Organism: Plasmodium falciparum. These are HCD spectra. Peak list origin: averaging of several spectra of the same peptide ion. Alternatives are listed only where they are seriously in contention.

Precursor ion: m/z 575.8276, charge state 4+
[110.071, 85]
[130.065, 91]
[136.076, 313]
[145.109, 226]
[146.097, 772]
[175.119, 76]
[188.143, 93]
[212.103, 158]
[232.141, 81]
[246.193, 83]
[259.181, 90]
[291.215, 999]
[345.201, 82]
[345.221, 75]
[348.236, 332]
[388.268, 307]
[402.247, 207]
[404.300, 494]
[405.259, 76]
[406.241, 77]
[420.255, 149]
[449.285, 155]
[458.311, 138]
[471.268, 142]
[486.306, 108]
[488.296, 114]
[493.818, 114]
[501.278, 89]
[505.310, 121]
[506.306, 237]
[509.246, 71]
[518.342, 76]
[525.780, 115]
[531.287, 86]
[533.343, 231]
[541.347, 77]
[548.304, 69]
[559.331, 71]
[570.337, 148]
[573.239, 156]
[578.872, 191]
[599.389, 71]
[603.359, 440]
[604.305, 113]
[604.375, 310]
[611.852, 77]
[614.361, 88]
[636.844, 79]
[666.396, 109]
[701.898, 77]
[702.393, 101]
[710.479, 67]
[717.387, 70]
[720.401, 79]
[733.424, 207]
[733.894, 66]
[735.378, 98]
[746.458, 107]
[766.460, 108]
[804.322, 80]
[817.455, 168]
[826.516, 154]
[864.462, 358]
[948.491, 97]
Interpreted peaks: 291.215 y1, 348.236 y2, 449.285 y3, 506.306 y4, 603.359 y5, 232.141 b1, 458.311 b3, 817.455 b7, 948.491 b8, 488.296 y4-H2O, 733.424 y14-H2O(2+), 541.347 b4-H2O, 145.109 intact tag
Best candidate: (itraq4)-SIITSGNMPNLLLAGAPGTGK(itraq4)
Estimated probability: 99%
Formula: C95[13C]6H174N26[15N]2O30S | Calculated mass: 2299.2813 Da | Bond coverage: 9 of 20 | Order taken from the database: T4-N7, P9-A16